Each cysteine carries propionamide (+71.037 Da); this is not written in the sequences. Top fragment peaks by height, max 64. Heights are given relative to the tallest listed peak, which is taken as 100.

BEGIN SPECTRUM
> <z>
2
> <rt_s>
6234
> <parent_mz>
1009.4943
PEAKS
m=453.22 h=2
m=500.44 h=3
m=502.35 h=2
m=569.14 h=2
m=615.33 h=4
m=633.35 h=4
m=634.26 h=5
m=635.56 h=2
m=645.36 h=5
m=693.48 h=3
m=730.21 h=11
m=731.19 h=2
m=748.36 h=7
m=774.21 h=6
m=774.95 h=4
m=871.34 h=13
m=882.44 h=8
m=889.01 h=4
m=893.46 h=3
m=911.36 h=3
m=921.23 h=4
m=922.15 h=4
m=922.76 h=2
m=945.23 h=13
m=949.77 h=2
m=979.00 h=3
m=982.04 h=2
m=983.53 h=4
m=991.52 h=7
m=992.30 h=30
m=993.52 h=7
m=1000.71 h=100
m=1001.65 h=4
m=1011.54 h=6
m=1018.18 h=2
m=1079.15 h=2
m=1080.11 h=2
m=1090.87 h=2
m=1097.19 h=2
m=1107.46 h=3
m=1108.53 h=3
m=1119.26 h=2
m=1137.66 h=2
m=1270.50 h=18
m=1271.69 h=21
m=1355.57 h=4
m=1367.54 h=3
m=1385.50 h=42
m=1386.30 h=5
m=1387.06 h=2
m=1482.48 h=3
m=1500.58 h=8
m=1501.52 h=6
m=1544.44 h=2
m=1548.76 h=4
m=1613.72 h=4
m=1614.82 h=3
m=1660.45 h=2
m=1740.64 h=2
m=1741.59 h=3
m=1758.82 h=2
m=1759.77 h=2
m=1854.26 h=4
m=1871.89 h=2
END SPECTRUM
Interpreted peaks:
b5-H2O	615.33
b5	633.35
y6	645.36
y12^2	693.48
b6-H2O	730.21
b6	748.36
y7	774.21
y15^2	871.34
b7-H2O	893.46
b7	911.36
y8	921.23
y16^2	945.23
y9	992.30
prec-H2O^2	1000.71
y10	1107.46
y11	1270.50
b11-H2O	1355.57
y12-H2O	1367.54
y12	1385.50
y13-H2O	1482.48
y13	1500.58
y13+i	1501.52
y14	1613.72
y14+i	1614.82
b15-H2O	1740.64
b15	1758.82
b15+i	1759.77
Plausible peptides:
#1 EFKLDDYDAFETGQVIK (almost certain, 99%)
Bond coverage: 12 of 16 | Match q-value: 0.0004 | Source protein: Large ribosomal subunit protein uL3 (rplC, A0A4P9C888) | Protein positions: 82-98 | Observed mass: 2016.974 Da | Residues the ladder does not order: T12-V15, I16-K17

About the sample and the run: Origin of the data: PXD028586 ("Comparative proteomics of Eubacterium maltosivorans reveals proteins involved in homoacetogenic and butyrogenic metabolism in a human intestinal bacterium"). Biological source: Eubacterium maltosivorans. Sample conditions: material: cells; time: late exponential phase. Digested with trypsin. Instrument and fragmentation method: LTQ Orbitrap, CID. Low-resolution MS/MS; allow 0.5 m/z on fragment masses.